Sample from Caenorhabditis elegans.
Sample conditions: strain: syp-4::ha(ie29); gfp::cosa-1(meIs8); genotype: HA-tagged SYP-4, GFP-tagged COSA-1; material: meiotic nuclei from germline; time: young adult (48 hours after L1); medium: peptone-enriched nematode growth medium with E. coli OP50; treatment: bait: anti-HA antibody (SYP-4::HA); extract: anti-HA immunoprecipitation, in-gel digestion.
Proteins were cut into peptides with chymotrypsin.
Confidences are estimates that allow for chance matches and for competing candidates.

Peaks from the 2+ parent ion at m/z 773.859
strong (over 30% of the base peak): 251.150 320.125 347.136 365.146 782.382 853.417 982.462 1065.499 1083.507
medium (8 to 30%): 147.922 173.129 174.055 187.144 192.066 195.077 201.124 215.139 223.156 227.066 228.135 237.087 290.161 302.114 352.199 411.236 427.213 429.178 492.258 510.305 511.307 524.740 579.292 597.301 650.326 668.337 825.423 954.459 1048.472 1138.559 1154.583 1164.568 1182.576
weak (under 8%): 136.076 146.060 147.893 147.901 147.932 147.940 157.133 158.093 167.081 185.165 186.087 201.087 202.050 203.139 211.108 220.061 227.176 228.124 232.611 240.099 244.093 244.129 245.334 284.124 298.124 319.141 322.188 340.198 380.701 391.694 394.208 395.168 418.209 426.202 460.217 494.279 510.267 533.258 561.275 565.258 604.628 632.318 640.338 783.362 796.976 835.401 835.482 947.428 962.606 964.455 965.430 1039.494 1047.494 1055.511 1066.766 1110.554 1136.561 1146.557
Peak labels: internal-AN-CO = 158.093; internal-TV-CO = 173.129; internal-AN = 186.087; internal-LT-CO = 187.144; internal-AE = 201.087; internal-TV = 201.124; internal-LT = 215.139; a2 = 223.156; internal-VQ = 228.135; y1 = 237.087; b2 = 251.150; y2-H2O = 347.136; b3 = 352.199; y2 = 365.146; b8^2 = 391.694; b9-H2O^2 = 418.209; b9^2 = 427.213; b5-H2O = 492.258; b5 = 510.267; b11-H2O^2 = 533.258; y4 = 565.258; b6-H2O = 579.292; b6 = 597.301; a7 = 640.338; b7-H2O = 650.326; b7 = 668.337; b8 = 782.382; a9 = 825.423; b9-H2O = 835.401; b9 = 853.417; a10 = 954.459; b10-H2O = 964.455; b10-NH3 = 965.430; b10 = 982.462; a11 = 1055.511; b11-H2O = 1065.499; b11 = 1083.507; a12 = 1154.583; b12-H2O = 1164.568; b12 = 1182.576
Ranked matches:
#1 HLTGTSANAETVQW[+31.9898] | 0.90
Modifications: dioxidation on W14; Calculated mass: 1545.7059 Da; Share of listed intensity explained: 61%; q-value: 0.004; Protein: Probable elongation factor 1-gamma (eef-1G, P54412); Residues: 63-76; Observed mass: 1545.703 Da